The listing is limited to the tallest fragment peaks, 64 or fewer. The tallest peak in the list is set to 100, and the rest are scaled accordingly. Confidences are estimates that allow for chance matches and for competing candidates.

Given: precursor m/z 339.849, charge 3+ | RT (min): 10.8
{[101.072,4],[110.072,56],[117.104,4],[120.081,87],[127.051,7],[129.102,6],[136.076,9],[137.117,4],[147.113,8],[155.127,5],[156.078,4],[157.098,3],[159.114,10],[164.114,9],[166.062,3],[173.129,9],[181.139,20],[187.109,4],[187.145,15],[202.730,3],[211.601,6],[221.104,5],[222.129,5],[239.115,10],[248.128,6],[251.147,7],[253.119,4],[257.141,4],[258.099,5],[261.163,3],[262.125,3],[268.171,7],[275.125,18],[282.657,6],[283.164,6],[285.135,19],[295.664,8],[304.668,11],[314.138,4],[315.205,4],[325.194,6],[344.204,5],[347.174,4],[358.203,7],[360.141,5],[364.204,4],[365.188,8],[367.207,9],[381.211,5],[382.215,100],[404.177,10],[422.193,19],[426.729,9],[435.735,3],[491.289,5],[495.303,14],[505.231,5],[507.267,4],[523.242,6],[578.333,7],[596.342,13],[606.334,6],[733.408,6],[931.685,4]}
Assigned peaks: {"110.072": "Imm-H", "120.081": "Imm-F", "164.114": "y1-NH3", "181.139": "y1", "211.601": "b3 2+", "221.104": "int. HT-H2O", "239.115": "int. HT", "251.147": "y2-NH3", "253.119": "b4-H2O 2+", "257.141": "a2", "262.125": "b4 2+", "268.171": "y2", "275.125": "int. HH", "285.135": "b2", "325.194": "y3", "347.174": "b6 2+", "358.203": "y7-H2O 2+", "364.204": "y4-H2O", "365.188": "y4-NH3", "367.207": "y7 2+", "382.215": "y4", "422.193": "b3", "426.729": "y8-H2O 2+", "435.735": "y8 2+", "495.303": "y5", "505.231": "b4-H2O", "523.242": "b4", "578.333": "y6-H2O", "596.342": "y6", "733.408": "y7"}
Plausible peptides: {"FHHTIGGSR(+6.02)": 0.99}
PTMs: a heavy SILAC label on R9 | Calculated monoisotopic mass: 1016.5247 Da | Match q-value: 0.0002 | Source protein: Large ribosomal subunit protein eL15 (RPL15, P61313) | Order taken from the database: none

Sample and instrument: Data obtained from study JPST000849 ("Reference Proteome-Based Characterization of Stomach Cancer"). The sample was obtained from Homo sapiens. Sample conditions: strain: SNU-16; material: cells; health: stomach cancer; fraction: fraction 6. For digestion, trypsin was used. Instrument: Q Exactive; fragmentation: HCD.